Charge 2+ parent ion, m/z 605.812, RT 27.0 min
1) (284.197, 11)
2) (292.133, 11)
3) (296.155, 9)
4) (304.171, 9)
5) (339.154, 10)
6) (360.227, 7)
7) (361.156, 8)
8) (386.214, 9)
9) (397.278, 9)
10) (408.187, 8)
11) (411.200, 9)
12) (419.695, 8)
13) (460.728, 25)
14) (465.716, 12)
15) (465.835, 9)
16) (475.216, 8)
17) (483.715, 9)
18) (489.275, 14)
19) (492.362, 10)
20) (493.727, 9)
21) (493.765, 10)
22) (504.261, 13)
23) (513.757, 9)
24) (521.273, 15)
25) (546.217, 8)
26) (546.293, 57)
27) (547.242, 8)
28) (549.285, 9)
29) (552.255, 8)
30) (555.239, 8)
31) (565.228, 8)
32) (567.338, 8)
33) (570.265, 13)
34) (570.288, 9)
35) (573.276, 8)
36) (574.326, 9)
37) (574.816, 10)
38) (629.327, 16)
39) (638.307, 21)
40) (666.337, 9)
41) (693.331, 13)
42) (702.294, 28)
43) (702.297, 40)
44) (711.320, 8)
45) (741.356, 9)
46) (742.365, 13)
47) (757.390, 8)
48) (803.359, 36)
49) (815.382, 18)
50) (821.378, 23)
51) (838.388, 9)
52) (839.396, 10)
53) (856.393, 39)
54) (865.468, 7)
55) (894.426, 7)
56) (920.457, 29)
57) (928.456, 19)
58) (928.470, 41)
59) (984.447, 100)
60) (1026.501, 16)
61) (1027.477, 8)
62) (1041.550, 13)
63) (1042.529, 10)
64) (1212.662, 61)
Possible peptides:
* LIYQM(ox)IEER | 99%
Modifications: oxidation on M5
Bond coverage: 4 of 8
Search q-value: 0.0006
Source protein: Transcriptional regulator, MarR family (BruAb2_1099, Q576G2)
Protein positions: 134-142
Organism: Brucella abortus
Measured neutral mass: 1209.609 Da
Fragment ions: y4 546.293; y5 +M(ox) 693.331; y6 +Q 821.378; y6++ 411.200; y7 +Y 984.447; y5-CH4SO 629.327; y6-CH4SO 757.390; y7-CH4SO 920.457; IYQM(ox) internal 552.255

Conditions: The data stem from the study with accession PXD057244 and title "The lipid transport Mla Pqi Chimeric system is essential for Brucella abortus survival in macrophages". This one is from Brucella abortus. Experimental condition: material: cell lysate; extract: Strep-tag affinity pull-down of MpcA (MagStrep XT beads). Enzyme: trypsin. Analysis was carried out on timsTOF Pro.